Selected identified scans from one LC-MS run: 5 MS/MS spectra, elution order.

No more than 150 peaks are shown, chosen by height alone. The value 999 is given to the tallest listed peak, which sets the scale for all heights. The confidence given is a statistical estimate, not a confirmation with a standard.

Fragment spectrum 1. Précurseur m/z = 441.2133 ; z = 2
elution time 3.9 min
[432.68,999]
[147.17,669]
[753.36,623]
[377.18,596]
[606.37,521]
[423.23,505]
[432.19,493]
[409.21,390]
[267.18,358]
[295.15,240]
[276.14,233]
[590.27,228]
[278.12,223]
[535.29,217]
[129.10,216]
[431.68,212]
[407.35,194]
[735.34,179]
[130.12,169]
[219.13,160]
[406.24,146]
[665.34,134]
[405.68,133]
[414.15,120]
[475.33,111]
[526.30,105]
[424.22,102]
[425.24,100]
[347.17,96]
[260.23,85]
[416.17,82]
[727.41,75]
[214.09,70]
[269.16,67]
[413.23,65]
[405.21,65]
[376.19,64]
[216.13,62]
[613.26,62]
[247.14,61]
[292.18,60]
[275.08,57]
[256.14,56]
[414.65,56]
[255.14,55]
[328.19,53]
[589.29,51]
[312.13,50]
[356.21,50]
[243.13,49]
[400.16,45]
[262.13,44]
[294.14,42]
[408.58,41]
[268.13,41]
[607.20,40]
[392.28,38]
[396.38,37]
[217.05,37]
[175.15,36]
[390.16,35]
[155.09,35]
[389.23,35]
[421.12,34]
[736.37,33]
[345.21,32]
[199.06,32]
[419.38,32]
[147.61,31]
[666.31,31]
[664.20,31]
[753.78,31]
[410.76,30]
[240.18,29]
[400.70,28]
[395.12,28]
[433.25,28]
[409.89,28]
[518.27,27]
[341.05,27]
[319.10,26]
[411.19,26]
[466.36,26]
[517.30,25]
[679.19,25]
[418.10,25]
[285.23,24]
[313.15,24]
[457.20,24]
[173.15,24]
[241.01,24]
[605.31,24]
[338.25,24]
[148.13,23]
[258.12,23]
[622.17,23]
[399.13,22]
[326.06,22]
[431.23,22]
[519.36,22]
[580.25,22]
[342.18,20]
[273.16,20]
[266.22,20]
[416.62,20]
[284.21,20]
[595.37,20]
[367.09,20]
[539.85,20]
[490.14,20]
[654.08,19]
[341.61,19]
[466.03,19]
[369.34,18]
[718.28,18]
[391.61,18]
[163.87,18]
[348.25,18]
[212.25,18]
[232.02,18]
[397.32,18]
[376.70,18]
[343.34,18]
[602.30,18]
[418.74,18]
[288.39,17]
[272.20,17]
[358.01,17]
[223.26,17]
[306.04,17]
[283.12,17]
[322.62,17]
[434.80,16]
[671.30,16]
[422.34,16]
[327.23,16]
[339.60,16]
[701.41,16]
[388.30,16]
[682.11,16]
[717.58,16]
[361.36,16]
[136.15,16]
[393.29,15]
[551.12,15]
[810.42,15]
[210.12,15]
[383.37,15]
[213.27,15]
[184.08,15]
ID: AGM[+15.9949]AQM[+15.9949]LK
Certainty: 99%
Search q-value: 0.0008
Neutral mass: 880.412 Da
Residues whose order the peaks leave open: none
Assigned peaks:
mz,ion
147.17,y1 +K
260.23,y2 +L
407.35,y3 +M[+15.9949]
535.29,y4 +Q
606.37,y5 +A
753.36,y6 +M[+15.9949]
377.18,y6^2
405.68,y7^2 +G
129.10,b2 +AG
276.14,b3 +M[+15.9949]
347.17,b4 +A
475.33,b5 +Q
622.17,b6 +M[+15.9949]
735.34,b7 +L
389.23,y3-H2O
518.27,y4-NH3
589.29,y5-NH3
258.12,b3-H2O
457.20,b5-H2O
432.68,precursor-H2O^2
607.20,y5+i

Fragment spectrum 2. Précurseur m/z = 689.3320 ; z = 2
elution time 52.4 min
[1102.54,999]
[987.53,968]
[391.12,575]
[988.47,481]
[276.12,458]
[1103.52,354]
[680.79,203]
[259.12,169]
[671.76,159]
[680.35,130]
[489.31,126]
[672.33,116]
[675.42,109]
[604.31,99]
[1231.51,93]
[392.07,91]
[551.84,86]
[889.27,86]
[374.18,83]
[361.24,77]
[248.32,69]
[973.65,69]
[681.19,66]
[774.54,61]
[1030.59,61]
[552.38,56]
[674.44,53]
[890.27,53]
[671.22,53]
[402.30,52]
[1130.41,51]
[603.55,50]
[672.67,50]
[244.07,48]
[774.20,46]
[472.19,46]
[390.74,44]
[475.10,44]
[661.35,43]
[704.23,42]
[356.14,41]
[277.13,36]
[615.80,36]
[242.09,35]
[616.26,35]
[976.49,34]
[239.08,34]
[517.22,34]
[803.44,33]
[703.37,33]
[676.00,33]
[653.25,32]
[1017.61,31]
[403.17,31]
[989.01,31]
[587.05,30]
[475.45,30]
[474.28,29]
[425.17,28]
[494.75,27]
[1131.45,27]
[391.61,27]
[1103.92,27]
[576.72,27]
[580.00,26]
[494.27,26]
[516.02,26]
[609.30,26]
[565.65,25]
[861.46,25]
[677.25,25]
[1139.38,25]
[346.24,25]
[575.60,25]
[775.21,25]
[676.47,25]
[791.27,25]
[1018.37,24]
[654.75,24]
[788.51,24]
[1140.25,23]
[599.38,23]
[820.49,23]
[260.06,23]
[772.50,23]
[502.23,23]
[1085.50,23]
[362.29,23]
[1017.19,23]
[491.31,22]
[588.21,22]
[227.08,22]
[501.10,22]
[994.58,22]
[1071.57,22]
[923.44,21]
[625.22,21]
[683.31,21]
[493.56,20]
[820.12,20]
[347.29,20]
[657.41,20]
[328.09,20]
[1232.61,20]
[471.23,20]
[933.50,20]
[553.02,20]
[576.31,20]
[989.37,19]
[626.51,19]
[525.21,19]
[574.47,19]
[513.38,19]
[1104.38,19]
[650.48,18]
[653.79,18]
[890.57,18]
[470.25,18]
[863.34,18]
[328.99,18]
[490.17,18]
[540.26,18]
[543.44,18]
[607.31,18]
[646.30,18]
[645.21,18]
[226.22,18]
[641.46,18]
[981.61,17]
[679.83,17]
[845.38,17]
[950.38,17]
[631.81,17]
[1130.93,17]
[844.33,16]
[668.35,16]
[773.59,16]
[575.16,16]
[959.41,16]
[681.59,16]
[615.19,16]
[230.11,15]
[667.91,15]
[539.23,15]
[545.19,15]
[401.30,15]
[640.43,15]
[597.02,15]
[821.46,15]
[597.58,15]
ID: FQDPSQADQLTK
Certainty: 99%
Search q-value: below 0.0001
Neutral mass: 1376.649 Da
Residues whose order the peaks leave open: F1-Q2, P4-S5
Assigned peaks:
mz,ion
361.24,y3 +LTK
489.31,y4 +Q
604.31,y5 +D
675.42,y6 +A
803.44,y7 +Q
987.53,y9 +PS
1102.54,y10 +D
551.84,y10^2
276.12,b2 +FQ
391.12,b3 +D
703.37,b6 +PSQ
889.27,b8 +AD
1130.41,b10 +QL
1231.51,b11 +T
657.41,y6-H2O
1085.50,y10-NH3
259.12,b2-NH3
374.18,b3-NH3
680.35,precursor-H2O^2
362.29,y3+i
490.17,y4+i
890.27,b8+i
988.47,y9+i
1103.52,y10+i
1232.61,b11+i

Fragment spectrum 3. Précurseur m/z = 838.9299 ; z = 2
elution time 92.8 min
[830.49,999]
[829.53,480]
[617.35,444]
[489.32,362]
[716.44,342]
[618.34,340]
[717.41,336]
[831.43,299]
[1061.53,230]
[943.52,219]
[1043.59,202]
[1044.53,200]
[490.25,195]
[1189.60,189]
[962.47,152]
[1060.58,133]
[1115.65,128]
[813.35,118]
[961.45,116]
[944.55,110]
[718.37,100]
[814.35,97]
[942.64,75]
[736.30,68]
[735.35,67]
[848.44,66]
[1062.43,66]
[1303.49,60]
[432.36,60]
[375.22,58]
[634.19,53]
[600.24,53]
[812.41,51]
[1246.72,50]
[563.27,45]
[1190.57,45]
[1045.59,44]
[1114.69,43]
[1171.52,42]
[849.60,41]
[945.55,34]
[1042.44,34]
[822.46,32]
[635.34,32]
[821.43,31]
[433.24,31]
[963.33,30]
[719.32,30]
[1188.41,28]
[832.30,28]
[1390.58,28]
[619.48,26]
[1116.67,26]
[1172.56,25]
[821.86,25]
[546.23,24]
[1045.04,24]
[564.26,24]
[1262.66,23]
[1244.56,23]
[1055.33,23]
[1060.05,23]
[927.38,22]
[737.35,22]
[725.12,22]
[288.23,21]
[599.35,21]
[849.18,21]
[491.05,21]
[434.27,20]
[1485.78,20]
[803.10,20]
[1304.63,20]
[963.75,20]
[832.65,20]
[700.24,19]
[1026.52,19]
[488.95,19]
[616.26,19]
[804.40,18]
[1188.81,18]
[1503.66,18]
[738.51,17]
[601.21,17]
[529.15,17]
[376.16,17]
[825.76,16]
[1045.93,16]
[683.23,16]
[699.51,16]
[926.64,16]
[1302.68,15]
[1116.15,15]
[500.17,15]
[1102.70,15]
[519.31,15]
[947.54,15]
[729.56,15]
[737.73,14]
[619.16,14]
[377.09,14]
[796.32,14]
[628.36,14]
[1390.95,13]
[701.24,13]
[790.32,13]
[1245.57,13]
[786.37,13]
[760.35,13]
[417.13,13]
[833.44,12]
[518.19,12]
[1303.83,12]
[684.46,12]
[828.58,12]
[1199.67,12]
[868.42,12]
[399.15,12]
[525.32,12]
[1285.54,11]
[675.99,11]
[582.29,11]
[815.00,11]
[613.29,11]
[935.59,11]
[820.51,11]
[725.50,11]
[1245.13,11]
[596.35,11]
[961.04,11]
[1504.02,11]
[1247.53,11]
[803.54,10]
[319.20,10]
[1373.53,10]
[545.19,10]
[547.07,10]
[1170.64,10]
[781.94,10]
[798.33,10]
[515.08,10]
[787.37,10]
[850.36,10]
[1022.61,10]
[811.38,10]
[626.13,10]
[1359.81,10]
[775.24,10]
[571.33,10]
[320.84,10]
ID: GFNDEATILVQGGSLR
Certainty: 99%
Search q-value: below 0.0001
Neutral mass: 1675.845 Da
Residues whose order the peaks leave open: G1-E5, L15-R16
Assigned peaks:
mz,ion
288.23,y2 +LR
375.22,y3 +S
432.36,y4 +G
489.32,y5 +G
617.35,y6 +Q
716.44,y7 +V
829.53,y8 +L
942.64,y9 +I
1114.69,y11 +AT
563.27,b5
634.19,b6 +A
735.35,b7 +T
848.44,b8 +I
961.45,b9 +L
1060.58,b10 +V
599.35,y6-H2O
812.41,y8-NH3
546.23,b5-NH3
943.52,b9-H2O
1171.52,b11-NH3
1485.78,b15-NH3
1043.59,y10 or b10-NH3
376.16,y3+i
547.07,b5-NH3+i
944.55,b9-H2O+i
1172.56,b11-NH3+i

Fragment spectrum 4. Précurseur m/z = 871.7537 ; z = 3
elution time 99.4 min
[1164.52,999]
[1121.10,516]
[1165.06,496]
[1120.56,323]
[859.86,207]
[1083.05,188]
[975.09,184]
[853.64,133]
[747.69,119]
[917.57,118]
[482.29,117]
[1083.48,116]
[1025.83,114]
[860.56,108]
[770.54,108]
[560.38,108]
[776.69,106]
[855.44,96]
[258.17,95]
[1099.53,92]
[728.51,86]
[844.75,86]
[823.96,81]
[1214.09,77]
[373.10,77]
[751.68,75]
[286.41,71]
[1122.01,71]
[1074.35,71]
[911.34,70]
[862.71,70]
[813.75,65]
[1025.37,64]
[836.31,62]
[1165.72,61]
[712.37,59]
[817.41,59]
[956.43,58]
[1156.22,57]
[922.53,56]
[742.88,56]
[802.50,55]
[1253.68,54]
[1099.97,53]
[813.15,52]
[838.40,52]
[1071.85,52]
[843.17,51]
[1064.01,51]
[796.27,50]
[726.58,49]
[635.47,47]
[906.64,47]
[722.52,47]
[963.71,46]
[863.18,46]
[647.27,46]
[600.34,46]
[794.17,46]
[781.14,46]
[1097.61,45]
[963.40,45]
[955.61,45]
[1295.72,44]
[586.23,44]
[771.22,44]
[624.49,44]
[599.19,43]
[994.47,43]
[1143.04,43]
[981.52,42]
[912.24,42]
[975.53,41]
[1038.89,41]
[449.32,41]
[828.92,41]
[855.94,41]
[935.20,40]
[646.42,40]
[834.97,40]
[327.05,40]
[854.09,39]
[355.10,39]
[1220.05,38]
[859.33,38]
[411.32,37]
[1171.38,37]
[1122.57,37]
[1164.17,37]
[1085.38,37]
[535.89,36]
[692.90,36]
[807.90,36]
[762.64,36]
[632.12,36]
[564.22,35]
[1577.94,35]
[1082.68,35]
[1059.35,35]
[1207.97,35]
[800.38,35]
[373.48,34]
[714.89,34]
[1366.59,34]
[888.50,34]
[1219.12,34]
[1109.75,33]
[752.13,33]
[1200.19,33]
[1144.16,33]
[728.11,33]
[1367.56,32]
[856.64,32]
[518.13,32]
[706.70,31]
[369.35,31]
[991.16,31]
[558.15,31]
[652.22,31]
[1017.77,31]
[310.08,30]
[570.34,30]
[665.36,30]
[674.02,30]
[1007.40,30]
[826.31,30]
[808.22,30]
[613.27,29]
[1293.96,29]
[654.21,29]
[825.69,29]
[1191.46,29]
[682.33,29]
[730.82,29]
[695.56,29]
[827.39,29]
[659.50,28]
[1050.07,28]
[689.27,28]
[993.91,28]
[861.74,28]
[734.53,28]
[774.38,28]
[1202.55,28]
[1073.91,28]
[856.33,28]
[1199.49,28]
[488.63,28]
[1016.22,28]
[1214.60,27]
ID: WVYDTDDDNELQRPDVGIPLPR
Certainty: 99%
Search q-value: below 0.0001
Neutral mass: 2612.239 Da
Residues whose order the peaks leave open: W1-V2, D8-L11, R13-I18, P19-R22
Assigned peaks:
mz,ion
482.29,y4
560.38,y10^2
859.86,y15^2
917.57,y16^2 +D
975.09,y17^2 +D
1025.83,y18^2 +T
1083.05,y19^2 +D
1164.52,y20^2 +Y
776.69,y20^3
449.32,b3 +WVY
564.22,b4 +D
665.36,b5 +T
1366.59,b11
747.69,b12^2 +Q
258.17,a2
1367.56,b11+i

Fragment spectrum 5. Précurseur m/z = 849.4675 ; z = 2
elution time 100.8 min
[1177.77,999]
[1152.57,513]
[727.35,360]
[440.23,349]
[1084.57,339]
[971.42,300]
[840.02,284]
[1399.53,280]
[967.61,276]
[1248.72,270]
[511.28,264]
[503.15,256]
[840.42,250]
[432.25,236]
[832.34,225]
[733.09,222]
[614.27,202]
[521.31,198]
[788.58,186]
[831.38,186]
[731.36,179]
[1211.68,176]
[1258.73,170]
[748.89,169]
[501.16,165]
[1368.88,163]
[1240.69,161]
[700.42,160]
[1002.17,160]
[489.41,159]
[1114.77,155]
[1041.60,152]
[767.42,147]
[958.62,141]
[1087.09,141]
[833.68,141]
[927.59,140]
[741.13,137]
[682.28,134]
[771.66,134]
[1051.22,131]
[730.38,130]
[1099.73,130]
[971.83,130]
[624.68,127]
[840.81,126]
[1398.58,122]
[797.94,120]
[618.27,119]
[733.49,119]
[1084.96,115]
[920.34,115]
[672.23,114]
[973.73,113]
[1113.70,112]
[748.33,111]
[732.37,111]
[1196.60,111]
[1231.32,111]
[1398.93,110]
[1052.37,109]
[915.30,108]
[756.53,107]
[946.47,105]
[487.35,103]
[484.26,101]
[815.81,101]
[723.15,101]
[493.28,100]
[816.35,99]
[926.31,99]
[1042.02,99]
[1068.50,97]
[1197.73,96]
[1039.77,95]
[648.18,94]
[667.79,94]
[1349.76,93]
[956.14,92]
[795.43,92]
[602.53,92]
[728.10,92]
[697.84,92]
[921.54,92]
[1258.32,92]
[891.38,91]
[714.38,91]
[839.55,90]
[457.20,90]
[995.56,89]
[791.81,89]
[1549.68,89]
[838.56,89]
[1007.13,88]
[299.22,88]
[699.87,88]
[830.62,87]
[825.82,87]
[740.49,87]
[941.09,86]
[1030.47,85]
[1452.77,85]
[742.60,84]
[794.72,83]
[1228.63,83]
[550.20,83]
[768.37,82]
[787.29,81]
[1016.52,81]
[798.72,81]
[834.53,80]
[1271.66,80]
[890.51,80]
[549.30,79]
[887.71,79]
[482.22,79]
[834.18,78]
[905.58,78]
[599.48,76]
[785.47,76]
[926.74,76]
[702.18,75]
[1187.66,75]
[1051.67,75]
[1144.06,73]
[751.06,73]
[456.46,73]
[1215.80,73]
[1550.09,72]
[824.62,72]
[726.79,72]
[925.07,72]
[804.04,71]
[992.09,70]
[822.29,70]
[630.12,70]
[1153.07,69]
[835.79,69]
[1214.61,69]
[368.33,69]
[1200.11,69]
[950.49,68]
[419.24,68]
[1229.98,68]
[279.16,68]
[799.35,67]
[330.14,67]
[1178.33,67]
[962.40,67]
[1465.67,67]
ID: GAGYTAPLPVFIAPPAR
Certainty: 99%
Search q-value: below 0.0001
Neutral mass: 1696.920 Da
Residues whose order the peaks leave open: G1-A2, G3-Y4, P9-V10, F11-I12, A16-R17
Assigned peaks:
mz,ion
440.23,y4
511.28,y5 +A
967.61,y9
484.26,y9^2
1177.77,y11 +PL
1248.72,y12 +A
1349.76,y13 +T
785.47,y15^2 +GY
521.31,b6
618.27,b7 +P
731.36,b8 +L
927.59,b10 +PV
1187.66,b12 +FI
1258.73,b13 +A
1452.77,b15 +PP
950.49,y9-NH3
432.25,b5-H2O
503.15,b6-H2O
1240.69,b13-H2O
493.28,a6 or y5-H2O
840.42,precursor-H2O^2
732.37,b8+i

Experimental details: Sample species: Prymnesium parvum. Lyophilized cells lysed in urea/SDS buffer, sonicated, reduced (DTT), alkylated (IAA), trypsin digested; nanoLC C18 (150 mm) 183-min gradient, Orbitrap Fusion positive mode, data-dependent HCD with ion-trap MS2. Recorded for this sample: strain: 12B1; material: lyophilized cell pellet; extract: tryptic peptides (urea/SDS lysate). Digested with trypsin. Acquisition details: instrument Orbitrap Fusion, fragmentation CID. Low-resolution MS/MS; allow 0.5 m/z on fragment masses.